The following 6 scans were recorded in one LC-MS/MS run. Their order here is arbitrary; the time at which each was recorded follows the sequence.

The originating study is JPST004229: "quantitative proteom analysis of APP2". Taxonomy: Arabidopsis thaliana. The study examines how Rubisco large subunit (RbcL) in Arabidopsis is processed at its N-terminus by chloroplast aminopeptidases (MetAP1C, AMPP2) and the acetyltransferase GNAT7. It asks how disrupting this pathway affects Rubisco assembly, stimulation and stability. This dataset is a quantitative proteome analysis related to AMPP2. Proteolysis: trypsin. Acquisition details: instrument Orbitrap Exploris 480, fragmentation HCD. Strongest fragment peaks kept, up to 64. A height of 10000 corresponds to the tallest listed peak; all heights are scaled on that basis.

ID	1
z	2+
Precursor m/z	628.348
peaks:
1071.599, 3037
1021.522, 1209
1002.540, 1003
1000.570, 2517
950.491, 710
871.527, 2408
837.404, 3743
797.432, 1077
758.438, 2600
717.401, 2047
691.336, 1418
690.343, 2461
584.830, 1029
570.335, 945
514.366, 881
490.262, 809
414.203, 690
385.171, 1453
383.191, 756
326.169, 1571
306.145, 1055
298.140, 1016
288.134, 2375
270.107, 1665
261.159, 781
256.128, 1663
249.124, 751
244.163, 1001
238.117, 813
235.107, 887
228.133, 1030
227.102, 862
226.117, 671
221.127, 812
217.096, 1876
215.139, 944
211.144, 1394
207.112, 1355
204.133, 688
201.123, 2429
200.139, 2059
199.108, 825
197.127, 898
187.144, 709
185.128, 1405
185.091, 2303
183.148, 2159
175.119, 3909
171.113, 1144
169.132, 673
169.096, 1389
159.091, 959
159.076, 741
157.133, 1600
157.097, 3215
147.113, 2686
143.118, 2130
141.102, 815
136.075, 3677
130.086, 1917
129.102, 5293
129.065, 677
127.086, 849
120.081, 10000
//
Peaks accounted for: 175.119 is y1 +R, 514.366 is y4 +IIL, 758.438 is y6 +ED, 871.527 is y7 +I, 1000.570 is y8 +E, 1071.599 is y9 +A, 584.830 is y10(2+) +P, 185.091 is b2 +SP, 256.128 is b3 +A, 385.171 is b4 +E, 238.117 is b3-H2O, 837.404 is b8-H2O, 950.491 is b9-H2O, 157.097 is a2, 228.133 is a3, 298.140 is int PAE
ID: SPAEIEDIILR - 99%
Probable second peptide in the scan: FSALFAELSDR, charge 2, m/z 628.32; its peaks: 235.107 is b2, 306.145 is b3, 490.262 is y4, 690.343 is y6, 1021.522 is y9
Elution time: 49.2 minutes

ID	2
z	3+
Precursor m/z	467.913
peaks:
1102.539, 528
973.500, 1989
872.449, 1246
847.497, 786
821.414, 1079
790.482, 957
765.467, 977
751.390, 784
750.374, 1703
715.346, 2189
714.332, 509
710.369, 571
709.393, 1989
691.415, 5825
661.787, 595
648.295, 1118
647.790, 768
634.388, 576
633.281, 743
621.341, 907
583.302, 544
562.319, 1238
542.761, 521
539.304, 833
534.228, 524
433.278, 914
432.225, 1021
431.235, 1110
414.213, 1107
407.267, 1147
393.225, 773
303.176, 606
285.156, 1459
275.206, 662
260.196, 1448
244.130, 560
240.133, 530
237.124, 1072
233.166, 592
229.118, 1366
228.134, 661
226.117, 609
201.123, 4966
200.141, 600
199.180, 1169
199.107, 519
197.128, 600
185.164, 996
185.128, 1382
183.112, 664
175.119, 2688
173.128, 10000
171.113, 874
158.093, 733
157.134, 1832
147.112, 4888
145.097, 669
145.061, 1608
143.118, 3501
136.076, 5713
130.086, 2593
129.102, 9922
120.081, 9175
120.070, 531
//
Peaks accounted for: 147.112 is y1 +K, 275.206 is y2 +K, 433.278 is y4 +SA, 562.319 is y5 +E, 709.393 is y6 +F, 872.449 is y7 +Y, 973.500 is y8 +T, 1102.539 is y9 +E, 201.123 is b2 +SL, 129.102 is y1-H2O, 130.086 is y1-NH3, 183.112 is b2-H2O, 173.128 is a2, 200.141 is int AK, 229.118 is int VE, 120.081 is immonium F, 136.076 is immonium Y
ID: SLVETYFESAKK - 99%
Elution time: 39.4 minutes

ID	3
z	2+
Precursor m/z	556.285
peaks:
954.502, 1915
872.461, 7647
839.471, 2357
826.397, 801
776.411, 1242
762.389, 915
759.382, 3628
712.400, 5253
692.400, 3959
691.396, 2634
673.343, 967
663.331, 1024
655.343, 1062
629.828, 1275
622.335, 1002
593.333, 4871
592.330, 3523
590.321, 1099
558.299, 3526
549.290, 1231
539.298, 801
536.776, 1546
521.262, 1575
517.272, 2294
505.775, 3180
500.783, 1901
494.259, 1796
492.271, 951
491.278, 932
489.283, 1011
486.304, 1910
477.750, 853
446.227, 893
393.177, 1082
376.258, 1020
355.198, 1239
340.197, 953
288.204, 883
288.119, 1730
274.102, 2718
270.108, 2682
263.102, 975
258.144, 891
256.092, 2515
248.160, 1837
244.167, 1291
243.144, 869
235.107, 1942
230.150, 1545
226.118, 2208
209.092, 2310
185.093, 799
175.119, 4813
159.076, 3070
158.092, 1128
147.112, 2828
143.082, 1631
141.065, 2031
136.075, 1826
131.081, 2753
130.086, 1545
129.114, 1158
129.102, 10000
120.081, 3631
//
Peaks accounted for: 147.112 is y1 +K, 248.160 is y2 +T, 376.258 is y3 +K, 491.278 is y4 +D, 592.330 is y5 +T, 691.396 is y6 +V, 159.076 is b2 +AS, 274.102 is b3 +D, 129.102 is y1-H2O, 130.086 is y1-NH3, 230.150 is y2-H2O, 141.065 is b2-H2O, 256.092 is b3-H2O, 131.081 is a2, 120.081 is immonium F
ID: ASDFVTDKTK - 99%
Elution time: 12.7 minutes

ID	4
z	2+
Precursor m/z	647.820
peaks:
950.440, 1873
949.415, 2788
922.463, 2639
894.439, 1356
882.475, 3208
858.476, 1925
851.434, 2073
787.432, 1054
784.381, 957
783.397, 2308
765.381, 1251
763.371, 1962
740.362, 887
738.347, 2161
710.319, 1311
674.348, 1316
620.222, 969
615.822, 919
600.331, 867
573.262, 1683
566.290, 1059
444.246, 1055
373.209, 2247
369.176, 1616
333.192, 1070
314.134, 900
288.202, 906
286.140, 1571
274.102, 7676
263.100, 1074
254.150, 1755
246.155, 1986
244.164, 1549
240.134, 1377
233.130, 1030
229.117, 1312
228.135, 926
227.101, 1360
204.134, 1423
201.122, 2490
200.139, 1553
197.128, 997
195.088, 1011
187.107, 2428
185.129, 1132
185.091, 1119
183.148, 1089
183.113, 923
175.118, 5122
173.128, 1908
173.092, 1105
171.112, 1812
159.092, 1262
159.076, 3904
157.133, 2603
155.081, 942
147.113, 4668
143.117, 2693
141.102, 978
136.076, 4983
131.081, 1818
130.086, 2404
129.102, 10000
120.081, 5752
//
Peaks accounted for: 147.113 is y1 +K, 373.209 is y3 +PE, 444.246 is y4 +A, 738.347 is y6 +FM[Oxidation], 851.434 is y7 +I, 922.463 is y8 +A, 159.076 is b2 +SA, 274.102 is b3 +D, 129.102 is y1-H2O, 130.086 is y1-NH3, 573.262 is y5-H2O, 674.348 is y6-CH4SO, 787.432 is y7-CH4SO, 858.476 is y8-CH4SO, 131.081 is a2, 615.822 is p-CH4SO(2+), 286.140 is int ADV, 120.081 is immonium F
ID: SADVAIFM[Oxidation]APEK - 99%
Elution time: 39.4 minutes

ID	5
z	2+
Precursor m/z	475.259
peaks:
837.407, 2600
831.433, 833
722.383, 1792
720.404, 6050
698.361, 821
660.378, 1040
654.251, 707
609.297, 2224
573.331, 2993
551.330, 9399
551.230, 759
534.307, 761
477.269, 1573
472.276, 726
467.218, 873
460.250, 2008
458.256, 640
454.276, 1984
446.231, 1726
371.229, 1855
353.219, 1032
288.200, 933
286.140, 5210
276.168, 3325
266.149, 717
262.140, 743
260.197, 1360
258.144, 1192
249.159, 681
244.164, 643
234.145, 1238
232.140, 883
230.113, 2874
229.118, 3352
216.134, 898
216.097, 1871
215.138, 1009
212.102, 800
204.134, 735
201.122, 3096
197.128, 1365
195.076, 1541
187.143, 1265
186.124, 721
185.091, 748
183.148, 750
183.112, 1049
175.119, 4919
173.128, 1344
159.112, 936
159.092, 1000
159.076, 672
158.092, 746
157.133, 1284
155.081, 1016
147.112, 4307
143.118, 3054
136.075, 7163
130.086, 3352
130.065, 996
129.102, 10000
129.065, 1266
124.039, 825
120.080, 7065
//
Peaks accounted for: 175.119 is y1 +R, 232.140 is y2 +G, 460.250 is y4 +EV, 573.331 is y5 +L, 720.404 is y6 +F, 230.113 is b2 +TQ, 158.092 is y1-NH3, 831.433 is y7-NH3, 212.102 is b2-H2O, 286.140 is int EVG, 120.080 is immonium F
ID: TQFLEVGR - 99%
Elution time: 33.2 minutes

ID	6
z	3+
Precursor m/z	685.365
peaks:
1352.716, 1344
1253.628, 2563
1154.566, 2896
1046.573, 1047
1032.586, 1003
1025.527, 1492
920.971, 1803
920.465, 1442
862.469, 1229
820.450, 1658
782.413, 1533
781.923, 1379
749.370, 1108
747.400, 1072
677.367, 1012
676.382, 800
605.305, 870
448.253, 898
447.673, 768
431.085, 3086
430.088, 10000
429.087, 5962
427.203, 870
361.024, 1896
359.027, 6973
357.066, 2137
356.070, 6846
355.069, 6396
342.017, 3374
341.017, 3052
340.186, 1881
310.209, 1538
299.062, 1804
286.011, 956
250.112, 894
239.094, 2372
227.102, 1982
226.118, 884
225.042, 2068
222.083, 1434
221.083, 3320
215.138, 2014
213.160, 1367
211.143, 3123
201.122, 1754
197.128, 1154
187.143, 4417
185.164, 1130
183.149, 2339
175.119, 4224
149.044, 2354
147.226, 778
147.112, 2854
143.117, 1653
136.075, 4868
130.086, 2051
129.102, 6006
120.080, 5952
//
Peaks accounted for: 175.119 is y1 +R, 749.370 is y6, 862.469 is y7 +L, 1025.527 is y8 +Y, 1154.566 is y9 +E, 1253.628 is y10 +V, 1352.716 is y11 +V, 781.923 is y13(2+) +PL, 920.465 is y15(2+) +NY, 215.138 is b2 +LT, 197.128 is b2-H2O, 187.143 is a2, 310.209 is int PLV, 136.075 is immonium Y, 920.971 is y15(2+) M+1
ID: LTNYPLVVEYLDTETKR - 99%
Elution time: 51.1 minutes